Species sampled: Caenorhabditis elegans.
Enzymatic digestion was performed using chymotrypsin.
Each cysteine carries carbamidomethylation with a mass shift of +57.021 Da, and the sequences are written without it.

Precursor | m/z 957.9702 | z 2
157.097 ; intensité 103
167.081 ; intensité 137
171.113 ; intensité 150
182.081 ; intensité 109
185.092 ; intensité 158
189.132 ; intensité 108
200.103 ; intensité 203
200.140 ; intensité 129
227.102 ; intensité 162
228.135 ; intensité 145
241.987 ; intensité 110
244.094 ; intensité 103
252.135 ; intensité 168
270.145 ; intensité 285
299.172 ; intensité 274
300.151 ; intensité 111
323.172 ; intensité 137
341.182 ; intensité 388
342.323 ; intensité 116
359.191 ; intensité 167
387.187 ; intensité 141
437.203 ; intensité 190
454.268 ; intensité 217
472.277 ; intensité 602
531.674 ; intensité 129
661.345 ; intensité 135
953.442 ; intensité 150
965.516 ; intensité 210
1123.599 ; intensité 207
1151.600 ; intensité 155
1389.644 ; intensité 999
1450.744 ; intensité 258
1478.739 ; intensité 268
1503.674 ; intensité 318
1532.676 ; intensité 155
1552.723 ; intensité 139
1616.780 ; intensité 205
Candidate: VAQLNPADRWPTEPSAY [confident, 99%]
PTMs: none
Precursor error: -0.7 ppm
Taxon: Caenorhabditis elegans
Order not fixed by the main ion series: V1-A2, P6-R9, P11-E13, P14-A16
Fragment ions: {"b2": 171.113, "y1": 182.081, "b3": 299.172, "y4": 437.203, "b9": 965.516, "a10": 1123.599, "b10": 1151.600, "y12": 1389.644, "a13": 1450.744, "b13": 1478.739, "y13": 1503.674, "y14": 1616.780}